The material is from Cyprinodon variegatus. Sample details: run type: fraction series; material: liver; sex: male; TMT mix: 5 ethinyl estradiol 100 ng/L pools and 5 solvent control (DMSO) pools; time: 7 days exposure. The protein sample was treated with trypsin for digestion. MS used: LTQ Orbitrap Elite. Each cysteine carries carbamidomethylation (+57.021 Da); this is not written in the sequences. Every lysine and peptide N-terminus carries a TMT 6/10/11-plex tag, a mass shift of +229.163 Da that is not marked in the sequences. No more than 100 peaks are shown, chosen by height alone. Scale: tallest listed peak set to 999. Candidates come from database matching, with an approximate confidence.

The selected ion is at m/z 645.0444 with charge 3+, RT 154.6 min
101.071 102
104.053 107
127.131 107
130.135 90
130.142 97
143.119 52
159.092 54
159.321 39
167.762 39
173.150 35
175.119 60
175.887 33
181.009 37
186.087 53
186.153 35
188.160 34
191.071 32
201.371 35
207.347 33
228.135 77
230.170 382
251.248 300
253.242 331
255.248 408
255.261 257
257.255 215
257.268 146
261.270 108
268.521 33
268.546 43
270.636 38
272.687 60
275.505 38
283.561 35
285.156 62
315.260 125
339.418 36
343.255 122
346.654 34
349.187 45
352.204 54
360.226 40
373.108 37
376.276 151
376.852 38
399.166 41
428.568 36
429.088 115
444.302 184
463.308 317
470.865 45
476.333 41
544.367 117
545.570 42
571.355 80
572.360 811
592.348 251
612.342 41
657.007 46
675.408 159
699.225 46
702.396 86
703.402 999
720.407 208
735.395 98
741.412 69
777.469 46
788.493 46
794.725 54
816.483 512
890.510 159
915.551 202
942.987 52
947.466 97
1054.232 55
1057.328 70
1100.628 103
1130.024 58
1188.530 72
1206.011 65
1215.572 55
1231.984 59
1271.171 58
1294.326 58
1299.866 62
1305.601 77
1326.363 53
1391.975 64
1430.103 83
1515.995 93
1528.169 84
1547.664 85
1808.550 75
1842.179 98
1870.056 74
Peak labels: 376.276: y1 +K, 463.308: y2 +S, 592.348: y3 +E, 720.407: y4 +Q, 890.510: y6 +GL, 343.255: b1 +L, 444.302: b2 +T, 572.360: b3 +Q, 703.402: b4 +M, 816.483: b5 +I, 915.551: b6 +V, 1100.628: b8 +QG, 702.396: y4-H2O, 315.260: a1, 544.367: a3, 675.408: a4, 788.493: a5, 186.087: int QG, 228.135: int VQ, 285.156: int VQG, 101.071: immonium Q, 104.053: immonium M, 230.170: cleaved tag, 127.131: reporter ion, 130.135: reporter ion, 130.142: reporter ion
Putative peptide: LTQMIVQGLQESK [99%]
Modified residues: only the fixed ones
Formula: C79[13C]8H151N19[15N]2O25S
Calculated mass: 1932.1120 Da
Mass error: -0.3 ppm
Matched intensity: 52%
Bond coverage: 12 of 12
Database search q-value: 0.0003
Precursor neutral mass: 1932.111 Da